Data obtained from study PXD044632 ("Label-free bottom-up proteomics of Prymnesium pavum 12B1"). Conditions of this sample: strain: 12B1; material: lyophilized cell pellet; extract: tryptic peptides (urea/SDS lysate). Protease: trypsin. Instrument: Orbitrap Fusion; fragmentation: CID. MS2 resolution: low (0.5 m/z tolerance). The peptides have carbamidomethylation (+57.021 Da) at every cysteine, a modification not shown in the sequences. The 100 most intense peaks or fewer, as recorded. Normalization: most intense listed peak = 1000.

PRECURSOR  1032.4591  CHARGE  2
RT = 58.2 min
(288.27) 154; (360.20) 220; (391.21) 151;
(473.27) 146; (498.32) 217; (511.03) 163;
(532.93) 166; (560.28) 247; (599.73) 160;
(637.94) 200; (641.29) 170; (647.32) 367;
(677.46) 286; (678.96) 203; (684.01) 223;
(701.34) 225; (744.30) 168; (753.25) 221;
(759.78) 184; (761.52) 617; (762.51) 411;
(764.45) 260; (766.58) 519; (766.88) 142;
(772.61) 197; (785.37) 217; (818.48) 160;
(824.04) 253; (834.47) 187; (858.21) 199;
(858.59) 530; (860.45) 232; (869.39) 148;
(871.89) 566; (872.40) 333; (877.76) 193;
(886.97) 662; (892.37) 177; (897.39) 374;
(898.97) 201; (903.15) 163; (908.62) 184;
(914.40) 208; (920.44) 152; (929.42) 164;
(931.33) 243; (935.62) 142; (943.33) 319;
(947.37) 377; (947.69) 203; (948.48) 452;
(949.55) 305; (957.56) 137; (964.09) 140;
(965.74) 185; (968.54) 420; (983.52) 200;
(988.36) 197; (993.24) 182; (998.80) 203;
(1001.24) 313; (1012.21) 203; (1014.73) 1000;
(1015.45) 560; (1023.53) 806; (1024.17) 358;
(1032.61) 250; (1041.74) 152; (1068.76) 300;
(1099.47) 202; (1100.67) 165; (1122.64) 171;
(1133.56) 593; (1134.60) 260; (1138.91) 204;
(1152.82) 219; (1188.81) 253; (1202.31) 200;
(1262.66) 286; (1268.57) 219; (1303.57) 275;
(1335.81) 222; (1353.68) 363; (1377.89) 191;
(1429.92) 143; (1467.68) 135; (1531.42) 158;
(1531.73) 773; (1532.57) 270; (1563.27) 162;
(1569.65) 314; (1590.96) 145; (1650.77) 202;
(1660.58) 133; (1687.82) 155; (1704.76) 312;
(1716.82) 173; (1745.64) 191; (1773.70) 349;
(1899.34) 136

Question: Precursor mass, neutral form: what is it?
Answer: Neutral mass: 2062.904 Da; formula: (m/z − 1.00728) × 2.

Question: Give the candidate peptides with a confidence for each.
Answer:
#1 QYGPSPGDEGESVNSSIGQR, confident, 99%

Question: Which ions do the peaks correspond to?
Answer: 360.20 -> y3 | 473.27 -> y4 | 560.28 -> y5 | 647.32 -> y6 | 761.52 -> y7 | 766.58 -> y15²⁺ | 785.37 -> b8-NH3 | 858.59 -> y17²⁺ | 860.45 -> y8 | 886.97 -> y18²⁺ | 914.40 -> b9-NH3 | 931.33 -> b9 | 947.37 -> y9 | 968.54 -> y19²⁺ | 988.36 -> b10 | 1023.53 -> precursor-H2O²⁺ | 1099.47 -> b11-H2O | 1133.56 -> y11 | 1134.60 -> y11 M+1 | 1262.66 -> y12 | 1303.57 -> b13 | 1531.73 -> y15 | 1532.57 -> y15 M+1 | 1687.82 -> b17-NH3 | 1704.76 -> b17

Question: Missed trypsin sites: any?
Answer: None.

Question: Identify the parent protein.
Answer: HECT-type E3 ubiquitin transferase (AB1Y20_001964, A0AB34J6L7), residues 1148 to 1167.

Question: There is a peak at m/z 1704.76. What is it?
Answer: Peak m/z 1704.76 -> b17: the first 17 residues (QYGPSPGDEGESVNSSI), charge 1+.